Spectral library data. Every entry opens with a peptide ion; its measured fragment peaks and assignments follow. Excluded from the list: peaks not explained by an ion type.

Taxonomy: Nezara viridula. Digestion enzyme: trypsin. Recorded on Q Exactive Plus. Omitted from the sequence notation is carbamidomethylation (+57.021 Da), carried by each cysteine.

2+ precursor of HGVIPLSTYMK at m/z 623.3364
86.097 34 immonium L/I
104.053 12 immonium M
110.071 100 immonium H
129.102 17 y1-H2O
130.086 12 y1-NH3
136.076 60 immonium Y
147.113 26 y1
167.092 7 a2
195.087 55 b2
261.123 6 y2-NH3
276.145 21 b3-H2O
278.152 24 y2
294.155 53 b3
379.245 10 a4
394.224 7 b8-H2O(2+)
407.239 51 b4
441.215 10 y3
562.289 5 PLSTY internal
617.376 5 b6
629.294 8 y5
787.445 10 b8-H2O
805.455 13 b8
839.431 68 y7
950.511 6 b9-H2O
952.516 23 y8
968.517 10 b9
1051.590 15 y9
1108.605 35 y10
Match confidence: confident, 99%